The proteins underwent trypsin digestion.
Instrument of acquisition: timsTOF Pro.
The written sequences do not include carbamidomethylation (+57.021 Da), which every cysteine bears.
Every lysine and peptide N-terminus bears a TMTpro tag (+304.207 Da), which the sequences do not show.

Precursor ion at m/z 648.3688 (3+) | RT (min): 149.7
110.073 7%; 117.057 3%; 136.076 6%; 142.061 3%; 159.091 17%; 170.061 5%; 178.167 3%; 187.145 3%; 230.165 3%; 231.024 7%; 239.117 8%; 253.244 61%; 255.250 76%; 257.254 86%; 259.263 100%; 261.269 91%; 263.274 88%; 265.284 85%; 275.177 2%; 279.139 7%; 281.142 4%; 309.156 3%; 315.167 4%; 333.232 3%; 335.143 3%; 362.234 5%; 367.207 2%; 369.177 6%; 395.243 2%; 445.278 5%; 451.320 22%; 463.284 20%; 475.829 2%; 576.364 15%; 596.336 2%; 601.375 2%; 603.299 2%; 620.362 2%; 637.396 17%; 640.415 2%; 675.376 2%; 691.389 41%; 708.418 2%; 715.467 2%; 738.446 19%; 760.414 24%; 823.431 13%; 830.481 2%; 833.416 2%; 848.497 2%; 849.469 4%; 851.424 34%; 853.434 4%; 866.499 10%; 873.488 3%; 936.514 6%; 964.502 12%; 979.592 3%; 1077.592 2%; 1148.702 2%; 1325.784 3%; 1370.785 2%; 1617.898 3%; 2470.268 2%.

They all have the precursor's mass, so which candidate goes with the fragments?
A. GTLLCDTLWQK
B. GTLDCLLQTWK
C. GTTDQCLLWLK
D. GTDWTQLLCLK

B.

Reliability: 99%
What each peak is: b4 (691.389); b5 (851.424); y1 (451.320); b2 (463.284); y3 (738.446); y2 (637.396); imm(W) (159.091); b3 (576.364); a5 (823.431); b6 (964.502); y4 (866.499); a6 (936.514); b2-H2O (445.278); b1 (362.234); y4-NH3 (849.469); y5 (979.592); y4-H2O (848.497); y2-NH3 (620.362); b7 (1077.592); b5-H2O (833.416); y8-H2O++ (675.376)